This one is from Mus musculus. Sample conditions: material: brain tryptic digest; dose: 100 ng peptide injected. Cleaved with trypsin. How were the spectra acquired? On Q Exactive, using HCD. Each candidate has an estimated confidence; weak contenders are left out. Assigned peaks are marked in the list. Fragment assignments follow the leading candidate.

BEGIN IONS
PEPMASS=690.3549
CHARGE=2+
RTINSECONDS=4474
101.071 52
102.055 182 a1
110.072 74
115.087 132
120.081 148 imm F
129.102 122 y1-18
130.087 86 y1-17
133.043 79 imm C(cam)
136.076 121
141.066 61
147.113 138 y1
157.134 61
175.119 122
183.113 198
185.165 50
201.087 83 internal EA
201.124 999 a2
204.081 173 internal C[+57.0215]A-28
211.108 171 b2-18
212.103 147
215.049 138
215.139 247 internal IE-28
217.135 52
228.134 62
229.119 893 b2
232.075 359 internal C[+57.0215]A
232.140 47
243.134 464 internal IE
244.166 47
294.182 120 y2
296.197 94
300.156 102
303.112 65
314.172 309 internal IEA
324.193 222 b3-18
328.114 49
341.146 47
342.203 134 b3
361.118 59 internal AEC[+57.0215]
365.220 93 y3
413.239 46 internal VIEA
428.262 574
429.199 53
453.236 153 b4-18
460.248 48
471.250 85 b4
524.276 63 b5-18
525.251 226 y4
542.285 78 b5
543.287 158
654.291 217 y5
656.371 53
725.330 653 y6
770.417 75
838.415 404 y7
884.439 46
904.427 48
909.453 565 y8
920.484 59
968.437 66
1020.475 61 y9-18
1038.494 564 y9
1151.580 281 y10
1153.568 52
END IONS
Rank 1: EVIEAIAEC[+57.0215]AFK
Confidence: confident
Competing matches: nothing close
Chemical formula: C61H98N14O20S; Mass error: +10.9 ppm; Bond coverage: 10 of 11; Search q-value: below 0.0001